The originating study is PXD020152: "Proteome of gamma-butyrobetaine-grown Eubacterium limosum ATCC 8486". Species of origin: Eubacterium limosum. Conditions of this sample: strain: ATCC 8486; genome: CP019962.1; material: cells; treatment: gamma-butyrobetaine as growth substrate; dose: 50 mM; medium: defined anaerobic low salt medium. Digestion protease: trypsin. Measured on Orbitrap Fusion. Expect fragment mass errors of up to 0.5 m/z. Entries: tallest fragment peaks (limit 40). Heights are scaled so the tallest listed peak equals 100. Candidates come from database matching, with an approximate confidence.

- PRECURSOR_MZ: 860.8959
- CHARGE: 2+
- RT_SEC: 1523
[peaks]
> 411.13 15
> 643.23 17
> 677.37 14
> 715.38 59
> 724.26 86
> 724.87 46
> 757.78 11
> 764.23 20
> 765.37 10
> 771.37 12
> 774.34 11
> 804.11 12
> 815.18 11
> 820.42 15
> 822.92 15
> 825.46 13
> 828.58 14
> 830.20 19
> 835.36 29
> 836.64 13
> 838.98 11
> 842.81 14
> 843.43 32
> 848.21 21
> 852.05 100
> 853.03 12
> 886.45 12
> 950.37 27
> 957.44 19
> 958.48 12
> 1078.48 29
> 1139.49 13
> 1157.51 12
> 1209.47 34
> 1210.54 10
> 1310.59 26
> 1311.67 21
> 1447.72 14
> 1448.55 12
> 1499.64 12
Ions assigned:
852.05,prec-H2O 2+
724.26,y_13 2+
715.38,y_13-H2O 2+
1209.47,y_11
835.36,y_8
1078.48,y_10
950.37,y_9
1310.59,y_12
1311.67,y_12 isotope
764.23,y_7
957.44,b_8
643.23,b_5
411.13,b_3
1447.72,y_13
677.37,y_6
1139.49,b_10-H2O
1448.55,y_13 isotope
771.37,b_6
958.48,b_8 isotope
1157.51,b_10
1499.64,b_13-H2O
886.45,b_7
1210.54,y_11 isotope
765.37,y_7 isotope
What it could be:
#1 IC[Carbamidomethyl]HTMQDASLC[Carbamidomethyl]SLGK (near certain, 99%)
Modifications: carbamidomethylation on C2 and carbamidomethylation on C11
Formula: C69H117N21O24S3
Monoisotopic mass: 1719.7742 Da
Mass error: +1.7 ppm
Cleavages seen: 9 of 14
Observed mass: 1719.777 Da
Order taken from the database: I1-C2, C11-K15